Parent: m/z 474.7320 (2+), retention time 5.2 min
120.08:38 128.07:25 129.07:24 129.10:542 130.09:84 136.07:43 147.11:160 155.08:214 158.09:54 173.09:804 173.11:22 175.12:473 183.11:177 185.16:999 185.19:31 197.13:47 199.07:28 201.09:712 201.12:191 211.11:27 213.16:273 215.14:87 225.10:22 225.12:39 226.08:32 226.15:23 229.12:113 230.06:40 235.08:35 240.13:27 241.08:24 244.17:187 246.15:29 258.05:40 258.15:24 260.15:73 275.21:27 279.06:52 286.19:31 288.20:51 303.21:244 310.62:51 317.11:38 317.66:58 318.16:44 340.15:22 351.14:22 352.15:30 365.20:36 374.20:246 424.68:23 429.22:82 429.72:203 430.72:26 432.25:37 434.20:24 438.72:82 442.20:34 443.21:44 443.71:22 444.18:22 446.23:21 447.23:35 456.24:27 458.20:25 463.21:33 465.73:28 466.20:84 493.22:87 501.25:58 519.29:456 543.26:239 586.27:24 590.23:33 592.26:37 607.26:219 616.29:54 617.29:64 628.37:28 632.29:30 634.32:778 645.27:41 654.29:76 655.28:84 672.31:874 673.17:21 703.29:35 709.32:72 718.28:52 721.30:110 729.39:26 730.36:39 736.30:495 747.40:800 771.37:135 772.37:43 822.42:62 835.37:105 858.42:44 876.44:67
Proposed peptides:
- LVENGNM(+15.99)R, probability 99%
Modified residues: oxidation on M7
Formula: C37H65N13O14S
Calculated monoisotopic mass: 947.4495 Da
Error: -0.0 ppm
Share of listed intensity explained: 32%
Backbone bonds with an ion: 5 of 7
Neutral mass: 947.449 Da
Labelled peaks: 158.09 = y1-NH3+; 175.12 = y1+; 185.16 = a2+; 213.16 = b2+; 429.22 = y4-CH4SO+; 493.22 = y4+; 543.26 = y5-CH4SO+; 590.23 = y5-NH3+; 607.26 = y5+; 672.31 = y6-CH4SO+; 736.30 = y6+; 771.37 = y7-CH4SO+; 835.37 = y7+

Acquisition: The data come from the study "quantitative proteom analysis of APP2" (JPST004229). The sample is from Arabidopsis thaliana. Enzyme used for proteolysis: trypsin. Acquisition details: instrument Orbitrap Exploris 480, fragmentation HCD.